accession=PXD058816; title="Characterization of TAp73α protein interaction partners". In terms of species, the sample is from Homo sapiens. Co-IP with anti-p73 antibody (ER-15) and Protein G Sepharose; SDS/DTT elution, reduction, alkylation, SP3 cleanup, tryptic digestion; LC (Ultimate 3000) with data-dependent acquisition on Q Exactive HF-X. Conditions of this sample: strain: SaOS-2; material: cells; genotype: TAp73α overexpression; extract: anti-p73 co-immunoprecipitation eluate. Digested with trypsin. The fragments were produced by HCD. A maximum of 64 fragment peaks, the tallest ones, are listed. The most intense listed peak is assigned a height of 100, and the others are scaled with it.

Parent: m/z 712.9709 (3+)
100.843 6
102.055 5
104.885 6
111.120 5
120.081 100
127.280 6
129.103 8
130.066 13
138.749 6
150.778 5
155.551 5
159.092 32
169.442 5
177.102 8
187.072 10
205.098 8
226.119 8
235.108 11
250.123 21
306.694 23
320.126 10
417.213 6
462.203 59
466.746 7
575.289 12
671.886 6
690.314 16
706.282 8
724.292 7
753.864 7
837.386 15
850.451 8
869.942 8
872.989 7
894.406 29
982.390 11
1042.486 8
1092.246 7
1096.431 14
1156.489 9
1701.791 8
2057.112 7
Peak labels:
ion	m/z
y2 +CK	250.12
y4 +PD	462.20
y5 +L	575.29
y6 +D	690.31
y7 +F	837.39
y8 +G	894.41
y10 +DF	1156.49
b9	724.29
b12 +WAD	1096.43
y1-18	129.10
b9-18	706.28
internal FG-28	177.10
internal AD	187.07
internal FG	205.10
internal DFG	320.13
immonium E	102.06
immonium F	120.08
immonium W	159.09
Best match: GGPGGGPDEWADFGFDLPDCK
Certainty: 90%
Calculated mass: 2135.8895 Da
Mass error: +0.7 ppm
Matched intensity: 66%
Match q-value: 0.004
Protein: Tumor protein p73 (TP73, O15350)
Residues: 600-620
Precursor neutral mass: 2135.891 Da
Stretches of unproven order: G1-E9, W10-A11, P18-D19, C20-K21